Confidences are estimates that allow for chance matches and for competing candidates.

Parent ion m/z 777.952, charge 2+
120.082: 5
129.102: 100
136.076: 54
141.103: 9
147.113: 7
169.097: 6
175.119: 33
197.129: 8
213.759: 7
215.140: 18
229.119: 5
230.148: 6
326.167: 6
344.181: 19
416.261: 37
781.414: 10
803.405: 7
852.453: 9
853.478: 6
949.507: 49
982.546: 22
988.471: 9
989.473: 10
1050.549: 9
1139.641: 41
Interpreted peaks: y1 +R = 175.119; y3 +QL = 416.261; b2 +IT = 215.140; b3 +E = 344.181; b10 = 1139.641; y8-17 = 982.546; b2-18 = 197.129; b3-18 = 326.167
Rank 1: ITELVAIRQDQLR (confidence 0.90)
Mods: none
Elemental formula: C67H119N21O21
Calculated mass: 1553.8889 Da
Share of listed intensity explained: 38%
Bond coverage: 4 of 12
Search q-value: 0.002
Stretches of unproven order: I1-T2, L4-D10, Q11-L12
Likely also present: MKELEELDYETPANSGFTKK (3+, m/z 777.38): y1 = 147.113; y7 = 781.414; y8 = 852.453; y9 = 949.507; b8 = 988.471

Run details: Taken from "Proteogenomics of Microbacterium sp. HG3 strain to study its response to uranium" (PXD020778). Organism(s): Microbacterium sp. Recorded for this sample: strain: HG3. Proteolysis was carried out with trypsin. MS/MS acquired on Q Exactive HF.